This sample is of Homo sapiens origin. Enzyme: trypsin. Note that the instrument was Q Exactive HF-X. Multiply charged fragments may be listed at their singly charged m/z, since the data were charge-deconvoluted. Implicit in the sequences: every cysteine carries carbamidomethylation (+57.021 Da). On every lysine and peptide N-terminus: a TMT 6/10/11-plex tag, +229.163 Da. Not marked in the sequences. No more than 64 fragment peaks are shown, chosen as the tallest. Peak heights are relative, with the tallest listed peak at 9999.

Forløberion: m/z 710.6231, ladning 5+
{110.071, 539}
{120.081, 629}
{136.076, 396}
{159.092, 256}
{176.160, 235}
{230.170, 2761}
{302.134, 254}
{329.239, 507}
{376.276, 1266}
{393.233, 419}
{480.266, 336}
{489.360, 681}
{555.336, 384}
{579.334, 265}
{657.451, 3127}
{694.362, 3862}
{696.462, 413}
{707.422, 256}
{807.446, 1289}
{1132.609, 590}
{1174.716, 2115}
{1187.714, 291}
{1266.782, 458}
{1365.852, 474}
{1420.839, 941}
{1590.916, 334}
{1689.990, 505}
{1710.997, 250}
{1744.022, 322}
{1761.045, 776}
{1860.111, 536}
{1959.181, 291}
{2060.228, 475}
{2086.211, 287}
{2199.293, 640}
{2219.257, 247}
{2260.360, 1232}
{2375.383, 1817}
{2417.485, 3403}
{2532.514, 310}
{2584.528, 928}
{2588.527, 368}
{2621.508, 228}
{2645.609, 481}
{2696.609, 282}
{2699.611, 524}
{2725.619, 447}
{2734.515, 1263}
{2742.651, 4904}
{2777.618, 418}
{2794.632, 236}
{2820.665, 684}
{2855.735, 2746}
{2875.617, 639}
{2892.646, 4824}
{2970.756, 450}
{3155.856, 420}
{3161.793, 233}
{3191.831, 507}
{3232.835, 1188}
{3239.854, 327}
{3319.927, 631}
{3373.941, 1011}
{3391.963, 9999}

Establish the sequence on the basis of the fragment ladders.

The uncharged mass of the precursor at m/z 710.6231 (5+) is 3548.079 Da.

y-ion ladder, read starting at the C-terminus, from H2O plus a proton (19.018):
y1 376.276: +357.258 = K(+229.16)
y2 489.360: +113.084 = L/I
y4 657.451: +168.091 = a gap that could be A + P
y? 1174.716: +517.265 = unidentified residues
y? 1761.045: +586.329 = unidentified residues
y? 1860.111: +99.066 = V
y? 1959.181: +99.070 = V
y? 2060.228: +101.047 = T
y? 2417.485: +357.257 = K(+229.16)
y? 2532.514: +115.029 = D
y? 2645.609: +113.095 = L/I
y? 2742.651: +97.042 = P
y? 2855.735: +113.084 = L/I
y? 2970.756: +115.021 = D
The gap from the last y ion to the whole peptide (MH+) is 578.33, which corresponds to unidentified residues

From the N-terminus, the b series, with one proton (1.007) as its origin:
b1 393.233: +392.226 = Y with the terminal +229.16
b2 480.266: +87.033 = S
b3 579.334: +99.068 = V
b4 694.362: +115.028 = D
b5 807.446: +113.084 = L/I
b? 1132.609: +325.163 = unidentified residues
b? 1590.916: +458.307 = a gap that could be K(+229.16) + T
b? 1689.990: +99.074 = V
b? 2260.360: +570.370 = unidentified residues
b? 2375.383: +115.023 = D
b? 2621.508: +246.125 = a gap that could be F + V
b? 2777.618: +156.110 = R
b? 2892.646: +115.028 = D

The complement of y 1761.045 lies 471.31 from b 2260.360: a gap that could be K(+229.16) + N

Putting the steps together: YSVDLPLDKTVV[gap 471.31]D[gap 246.125]RD[gap 168.091]LK. This is not a full sequence. I and L are not distinguished.

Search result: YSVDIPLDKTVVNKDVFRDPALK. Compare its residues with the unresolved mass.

471.31 Da is NK(tmt), whose residues add up to 471.301.
246.125 Da is VF, whose residues add up to 246.137.
168.091 Da is PA, whose residues add up to 168.090.
The whole peptide comes to 3548.079 Da, against 3548.079 measured.

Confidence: very strong, 99%
Fragment ions:
ion	m/z
y18	2742.651
b19	2892.646
b4	694.362
y15	2417.485
y4	657.451
tag ion	230.170
y19	2855.735
y8	1174.716
b15	2375.383
b5	807.446
y1	376.276
b14	2260.360
y11	1761.045
y2	489.360
b19-NH3	2875.617
F immonium	120.081
b8	1132.609
y12	1860.111
b11	1689.990
y17	2645.609
y14	2060.228
y20	2970.756
y18-NH3	2725.619
b1	393.233
b18	2777.618
Y immonium	136.076
b2	480.266
b10	1590.916
y11-NH3	1744.022
y16	2532.514
y13	1959.181
b3	579.334
int. SVD	302.134
b17	2621.508